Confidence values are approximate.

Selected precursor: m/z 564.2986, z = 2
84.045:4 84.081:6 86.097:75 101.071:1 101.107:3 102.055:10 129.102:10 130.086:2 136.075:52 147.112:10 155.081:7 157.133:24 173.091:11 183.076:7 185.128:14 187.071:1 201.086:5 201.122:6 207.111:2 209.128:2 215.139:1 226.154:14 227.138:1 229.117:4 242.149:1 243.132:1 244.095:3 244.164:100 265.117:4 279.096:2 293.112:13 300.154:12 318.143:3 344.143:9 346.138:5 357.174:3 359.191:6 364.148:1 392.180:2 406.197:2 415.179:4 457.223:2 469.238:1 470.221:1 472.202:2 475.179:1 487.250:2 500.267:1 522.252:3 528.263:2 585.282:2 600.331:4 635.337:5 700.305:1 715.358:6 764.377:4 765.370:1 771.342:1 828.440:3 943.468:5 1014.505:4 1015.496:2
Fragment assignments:
y2: 244.164
imm. L/I: 86.097
a2: 157.133
b2: 185.128
y2-H2O: 226.154
b3: 300.154
y1: 147.112
y1-H2O: 129.102
int. DLD: 344.143
imm. K-NH3: 84.081
int. DL-CO: 201.122
y6: 715.358
y3: 359.191
y8: 943.468
int. ADLD: 415.179
y5: 600.331
y9: 1014.505
imm. Q-NH3: 84.045
int. DL: 229.117
int. DIQ: 357.174
y7: 828.440
imm. K: 101.107
y4: 487.250
b5: 528.263
int. DIQD: 472.202
y1-NH3: 130.086
int. AD: 187.071
y4-NH3: 470.221
imm. Q: 101.071
y4-H2O: 469.238
int. IQ: 242.149
a5: 500.267
y2-NH3: 227.138
Best hit: IADLDIQDPK (prob. 0.99)
Modifications: none
Intensity explained: 69%
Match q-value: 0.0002
From protein: Uncharacterized protein (NITMOv2_3179, A0A0K2GF44)
Neutral mass: 1126.583 Da
Residues the ladder does not order: none
Looks chimeric with: EAYELYDPK [z=2] - b2 201.086, b3 364.148, y4 522.252, y5 635.337, y6 764.377

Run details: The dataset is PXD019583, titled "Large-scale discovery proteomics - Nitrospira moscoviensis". The sample material stems from Nitrospira moscoviensis. The sample: run type: fraction series; strain: M-1; genome: NZ_CP011801.1; material: cells; medium: NOB mineral salts medium with nitrite; setting: membrane bioreactor, steady state; extract: soluble protein fraction, high pH reversed-phase fractionated; fraction: high pH fraction 2. Proteins were digested with trypsin. The data come from Q Exactive.